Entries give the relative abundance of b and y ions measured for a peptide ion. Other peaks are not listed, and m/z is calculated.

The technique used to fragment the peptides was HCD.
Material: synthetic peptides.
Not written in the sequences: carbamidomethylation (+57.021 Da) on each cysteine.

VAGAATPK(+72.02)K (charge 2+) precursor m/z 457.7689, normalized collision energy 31
147.113	6	y1
171.113	78	b2
228.134	30	b3
299.171	11	b4
308.687	1	y5(2+)
347.229	4	y2
370.208	1	b5
372.716	1	y7(2+)
408.235	2	y8(2+)
444.282	88	y3
471.256	1	b6
545.329	26	y4
616.366	24	y5
687.404	9	y6
744.425	100	y7
768.425	1	b8
815.462	51	y8

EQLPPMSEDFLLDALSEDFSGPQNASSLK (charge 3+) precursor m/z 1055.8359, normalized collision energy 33
147.113	16	y1
258.108	79	b2
260.197	8	y2
347.229	17	y3
371.193	26	b3
422.730	11	y8(2+)
434.261	35	y4
451.241	2	y9(2+)
505.298	17	y5
565.298	1	b5
568.291	1	y11(2+)
619.341	24	y6
696.339	9	b6
747.400	3	y7
783.371	6	b7
844.452	48	y8
901.474	100	y9
912.413	6	b8
988.506	75	y10
1027.440	11	b9
1135.574	33	y11
1174.509	22	b10
1250.601	33	y12
1287.593	18	b11
1379.644	17	y13
1398.158	6	y26(2+)
1400.677	6	b12
1466.676	42	y14
1515.704	1	b13
1579.760	8	y15
1586.741	6	b14
1650.797	5	y16
1699.825	2	b15
1765.824	4	y17
1878.908	2	y18
1991.992	1	y19

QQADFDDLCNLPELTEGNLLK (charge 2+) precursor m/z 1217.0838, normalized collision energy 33
147.113	6	y1
257.124	13	b2
260.197	8	y2
328.162	7	b3
373.281	3	y3
487.324	6	y4
544.345	18	y5
673.388	17	y6
774.436	25	y7
887.520	15	y8
1016.562	4	y9
1113.615	100	y10
1226.699	16	y11
1340.742	9	y12
1500.773	15	y13
1613.857	5	y14
1728.884	3	y15

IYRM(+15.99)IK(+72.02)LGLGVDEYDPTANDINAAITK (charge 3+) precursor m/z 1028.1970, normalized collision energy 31
147.113	60	y1
217.132	4	b3(2+)
248.160	100	y2
347.191	3	b5(2+)
361.245	39	y3
432.282	44	y4
503.319	25	y5
566.304	2	y11(2+)
617.355	1	b10(2+)
617.362	1	y6
818.397	8	y15(2+)
925.444	3	y17(2+)
927.969	2	b15(2+)
959.516	2	y9
1010.497	34	y19(2+)
1030.553	2	y10
1063.597	5	b8
1095.550	9	y21(2+)
1131.600	16	y11
1195.608	2	y22(2+)
1290.636	23	b22(2+)
1326.155	11	b23(2+)
1332.771	1	b11
1361.673	25	b24(2+)
1418.215	6	b25(2+)
1739.904	1	b14

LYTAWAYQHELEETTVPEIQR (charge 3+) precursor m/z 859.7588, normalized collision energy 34
175.119	15	y1
277.155	17	b2
303.178	4	y2
321.682	9	y5(2+)
378.202	12	b3
416.262	13	y3
449.239	2	b4
545.304	5	y4
635.319	2	b5
642.357	100	y5
706.356	2	b6
741.425	14	y6
790.899	4	y13(2+)
842.473	17	y7
943.521	16	y8
971.979	2	y16(2+)
1065.019	2	y17(2+)
1072.563	14	y9
1100.537	5	y18(2+)
1151.061	3	y19(2+)
1201.606	12	y10
1263.579	3	b10
1314.690	14	y11
1376.663	4	b11
1443.733	8	y12
1580.792	9	y13